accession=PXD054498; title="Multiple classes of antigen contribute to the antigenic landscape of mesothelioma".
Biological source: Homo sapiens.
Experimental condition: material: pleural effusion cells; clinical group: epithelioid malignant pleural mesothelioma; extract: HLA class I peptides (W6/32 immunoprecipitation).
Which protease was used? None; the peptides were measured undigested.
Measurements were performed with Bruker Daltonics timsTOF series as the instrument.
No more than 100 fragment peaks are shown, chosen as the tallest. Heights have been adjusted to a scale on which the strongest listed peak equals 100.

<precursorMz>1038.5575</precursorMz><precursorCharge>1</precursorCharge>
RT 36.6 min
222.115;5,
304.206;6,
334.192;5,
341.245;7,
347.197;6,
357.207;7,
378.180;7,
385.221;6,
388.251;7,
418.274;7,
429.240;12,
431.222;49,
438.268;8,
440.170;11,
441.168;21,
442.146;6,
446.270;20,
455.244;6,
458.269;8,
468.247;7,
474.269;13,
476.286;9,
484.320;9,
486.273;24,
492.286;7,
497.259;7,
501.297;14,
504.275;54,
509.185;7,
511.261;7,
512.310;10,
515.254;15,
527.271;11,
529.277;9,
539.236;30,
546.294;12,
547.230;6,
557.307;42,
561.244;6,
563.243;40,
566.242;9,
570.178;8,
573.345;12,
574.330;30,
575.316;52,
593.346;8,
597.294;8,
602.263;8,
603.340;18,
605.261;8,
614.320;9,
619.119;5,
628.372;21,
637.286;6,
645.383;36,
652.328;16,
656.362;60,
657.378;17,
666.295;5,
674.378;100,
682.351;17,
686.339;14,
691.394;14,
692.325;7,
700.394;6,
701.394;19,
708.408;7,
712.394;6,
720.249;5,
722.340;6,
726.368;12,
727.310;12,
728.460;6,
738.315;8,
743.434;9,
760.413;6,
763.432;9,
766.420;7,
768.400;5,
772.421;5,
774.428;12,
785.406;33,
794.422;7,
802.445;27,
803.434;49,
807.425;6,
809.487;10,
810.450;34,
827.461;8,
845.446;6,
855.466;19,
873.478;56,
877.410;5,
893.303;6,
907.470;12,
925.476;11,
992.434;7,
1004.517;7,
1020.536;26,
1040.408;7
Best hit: EVKFAVQAF (confidence 0.99)
Mods: none
Chemical formula: C50H75N11O13
Theoretical neutral mass: 1037.5546 Da
Precursor mass error: -4.2 ppm
Bonds covered: 7 of 8
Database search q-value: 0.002
Source protein: Germinal-center associated nuclear protein (MCM3AP, O60318)
Position in protein: 836-844
Organism: Homo sapiens
Neutral mass: 1037.550 Da
Peak annotations: 674.378 -> b6, 656.362 -> b6-H2O, 873.478 -> b8, 504.275 -> b4, 575.316 -> b5, 557.307 -> b5-H2O, 810.450 -> y7, 785.406 -> b7-NH3, 802.445 -> b7, 1020.536 -> p-H2O, 486.273 -> b4-H2O, 446.270 -> internal VKFA, 855.466 -> b8-H2O, 682.351 -> y6, 657.378 -> b6-NH3, 476.286 -> a4, 357.207 -> b3